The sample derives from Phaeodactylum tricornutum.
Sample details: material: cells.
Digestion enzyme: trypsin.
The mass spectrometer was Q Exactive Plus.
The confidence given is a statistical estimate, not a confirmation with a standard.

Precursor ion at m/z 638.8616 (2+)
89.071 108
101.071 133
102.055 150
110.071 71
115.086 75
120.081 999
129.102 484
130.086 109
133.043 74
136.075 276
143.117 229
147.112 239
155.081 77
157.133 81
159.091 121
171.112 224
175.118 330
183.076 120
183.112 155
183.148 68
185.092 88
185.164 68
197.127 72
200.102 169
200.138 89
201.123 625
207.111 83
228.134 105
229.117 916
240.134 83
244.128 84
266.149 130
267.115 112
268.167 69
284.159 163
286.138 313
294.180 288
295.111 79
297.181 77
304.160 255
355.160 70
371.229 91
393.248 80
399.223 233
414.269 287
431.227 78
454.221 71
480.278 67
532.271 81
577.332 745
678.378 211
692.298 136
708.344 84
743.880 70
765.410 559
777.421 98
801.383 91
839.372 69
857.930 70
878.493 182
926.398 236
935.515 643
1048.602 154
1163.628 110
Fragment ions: y1+ (147.112), y2+ (294.180), y3+ (393.248), y4+ (480.278), y5+ (577.332), y6+ (678.378), y7+ (765.410), y8+ (878.493), y9+ (935.515), y10+ (1048.602), y11+ (1163.628), b2+ (229.117), b4+ (399.223), y1-H2O+ (129.102), y1-NH3+ (130.086), a2+ (201.123), a4+ (371.229), IG-CO internal (143.117), IG internal (171.112), PS internal (185.092), PSV-H2O internal (266.149), PSV internal (284.159), DIG internal (286.138), PSVF internal (431.227), imm(F) (120.081)
Hits:
  IDIGLSTPSVFK (99%)
Modifications: none | Monoisotopic mass: 1275.7075 Da | Intensity explained: 64% | Bonds covered: 11 of 11 | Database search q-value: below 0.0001 | Protein match: 4-(cytidine 5'-diphospho)-2-C-methyl-D-erythritol kinase (CMK, B7FUR0) | Order not fixed by the main ion series: none